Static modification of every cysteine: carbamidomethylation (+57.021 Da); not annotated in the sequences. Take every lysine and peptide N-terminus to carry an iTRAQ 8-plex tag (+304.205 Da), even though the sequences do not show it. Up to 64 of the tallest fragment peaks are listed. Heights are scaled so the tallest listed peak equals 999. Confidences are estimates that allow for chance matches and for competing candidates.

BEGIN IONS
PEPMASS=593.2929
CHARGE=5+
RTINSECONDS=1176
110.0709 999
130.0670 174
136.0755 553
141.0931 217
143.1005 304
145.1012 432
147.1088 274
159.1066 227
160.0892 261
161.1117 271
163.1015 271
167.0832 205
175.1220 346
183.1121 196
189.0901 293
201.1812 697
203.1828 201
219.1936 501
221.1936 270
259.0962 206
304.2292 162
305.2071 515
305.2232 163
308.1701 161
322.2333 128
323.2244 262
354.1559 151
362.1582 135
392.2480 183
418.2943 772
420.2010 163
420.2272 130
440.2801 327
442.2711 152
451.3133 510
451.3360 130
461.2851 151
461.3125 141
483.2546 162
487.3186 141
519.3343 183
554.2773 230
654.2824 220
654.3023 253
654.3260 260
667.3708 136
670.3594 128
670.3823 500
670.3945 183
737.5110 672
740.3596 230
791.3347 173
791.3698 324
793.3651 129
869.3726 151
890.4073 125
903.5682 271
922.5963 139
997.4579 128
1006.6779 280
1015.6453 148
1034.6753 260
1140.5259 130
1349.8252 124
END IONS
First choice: KPSIVTDPCSESYVHAYMNR (0.90)
Chemical formula: C115[13C]14H204N34[15N]2O39S2; Calculated mass: 2961.4938 Da; Precursor error: -22.1 ppm; Explained intensity: 24%; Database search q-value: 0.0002; Precursor neutral mass: 2961.428 Da
Fragment matches: 110.0709 (immonium H), 136.0755 (immonium Y), 175.1220 (y1), 308.1701 (int. VHA), 420.2010 (y3), 654.3023 (y5), 737.5110 (b1), 791.3698 (y6), 1034.6753 (b4), 1140.5259 (y9), 1349.8252 (b7)

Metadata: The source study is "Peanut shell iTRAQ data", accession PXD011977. The sample under study is from Arachis hypogaea. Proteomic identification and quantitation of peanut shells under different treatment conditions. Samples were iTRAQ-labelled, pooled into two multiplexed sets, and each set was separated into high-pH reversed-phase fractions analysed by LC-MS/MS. Experimental condition: run type: fraction series; material: shell; extract: high-pH reversed-phase peptide fraction; itraq channels: mixed treatment conditions. Proteins were subjected to digestion with trypsin. Instrument of acquisition: TripleTOF 5600.